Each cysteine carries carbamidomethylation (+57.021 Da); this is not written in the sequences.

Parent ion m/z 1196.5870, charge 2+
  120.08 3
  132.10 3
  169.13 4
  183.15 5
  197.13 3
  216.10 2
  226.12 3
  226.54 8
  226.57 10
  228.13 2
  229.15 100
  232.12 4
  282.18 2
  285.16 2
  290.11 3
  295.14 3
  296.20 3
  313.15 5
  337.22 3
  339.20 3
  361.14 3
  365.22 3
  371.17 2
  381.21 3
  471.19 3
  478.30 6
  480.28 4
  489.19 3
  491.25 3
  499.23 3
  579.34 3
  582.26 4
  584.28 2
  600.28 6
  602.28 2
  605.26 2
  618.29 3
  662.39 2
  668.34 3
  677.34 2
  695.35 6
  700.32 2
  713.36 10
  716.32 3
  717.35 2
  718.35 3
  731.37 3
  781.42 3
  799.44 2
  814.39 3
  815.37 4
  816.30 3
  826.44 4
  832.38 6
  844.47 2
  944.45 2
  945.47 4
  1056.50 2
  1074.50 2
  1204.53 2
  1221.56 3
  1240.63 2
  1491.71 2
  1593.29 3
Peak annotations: y1 = 132.10, y2 = 229.15, y7 = 717.35, b6 = 618.29, b7 = 731.37, b8 = 844.47, b10 = 1074.50, b11 = 1221.56, y3-H2O = 339.20, y7-NH3 = 700.32, b4-H2O = 313.15, b5-H2O = 499.23, b6-H2O = 600.28, b7-H2O = 713.36, b8-H2O = 826.44, b10-H2O = 1056.50, int(SQ) = 216.10, int(QP) = 226.12, int(LN) = 228.13, int(GLN) = 285.16, int(GTDS) = 361.14, immonium F = 120.08
Proposed sequence: AGTTWTIIDDFGGLNLGTDSQPI [90%]
Modifications: none
Elemental formula: C106H162N26O37
Calculated mass: 2391.1594 Da
Precursor error: +0.0 ppm
Intensity explained: 54%
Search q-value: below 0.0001
Protein: Fervidolysin (fls, Q93LQ6)
Residues: 668-690
Taxon: Fervidobacterium pennivorans
Precursor neutral mass: 2391.159 Da
Order not shown by the fragments: A1-T6, G12-L16, G17-Q21

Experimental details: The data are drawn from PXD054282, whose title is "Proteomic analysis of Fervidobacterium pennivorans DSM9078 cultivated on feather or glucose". Species sampled: Fervidobacterium pennivorans DSM 9078. Experimental condition: strain: DSM 9078; genome: CP003260. The enzyme used for digestion was trypsin. Instrument for these spectra: Orbitrap Exploris 480.